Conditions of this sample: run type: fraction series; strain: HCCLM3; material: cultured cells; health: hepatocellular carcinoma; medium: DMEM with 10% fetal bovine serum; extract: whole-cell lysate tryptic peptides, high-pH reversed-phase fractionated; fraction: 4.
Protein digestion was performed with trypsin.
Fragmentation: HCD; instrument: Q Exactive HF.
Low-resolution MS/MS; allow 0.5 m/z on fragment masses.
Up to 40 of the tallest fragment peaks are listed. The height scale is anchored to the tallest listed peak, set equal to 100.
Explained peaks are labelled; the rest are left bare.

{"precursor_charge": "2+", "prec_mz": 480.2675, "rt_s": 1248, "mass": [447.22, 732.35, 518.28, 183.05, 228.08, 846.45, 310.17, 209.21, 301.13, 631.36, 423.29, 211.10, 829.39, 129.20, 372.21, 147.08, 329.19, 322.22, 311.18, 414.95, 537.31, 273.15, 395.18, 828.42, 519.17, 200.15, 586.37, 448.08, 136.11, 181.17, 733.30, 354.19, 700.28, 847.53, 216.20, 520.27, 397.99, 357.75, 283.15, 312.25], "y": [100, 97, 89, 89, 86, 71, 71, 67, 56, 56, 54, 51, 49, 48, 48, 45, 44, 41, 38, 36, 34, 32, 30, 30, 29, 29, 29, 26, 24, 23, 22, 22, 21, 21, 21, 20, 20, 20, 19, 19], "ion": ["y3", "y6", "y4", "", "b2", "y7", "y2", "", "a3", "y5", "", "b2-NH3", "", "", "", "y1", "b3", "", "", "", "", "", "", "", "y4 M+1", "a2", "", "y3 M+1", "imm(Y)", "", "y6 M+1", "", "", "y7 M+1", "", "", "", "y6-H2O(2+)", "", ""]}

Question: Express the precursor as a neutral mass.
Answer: Subtract 1.00728 from the m/z and multiply the result by 2: 958.520 Da.

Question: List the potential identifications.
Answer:
1. LNTLAHYK	0.99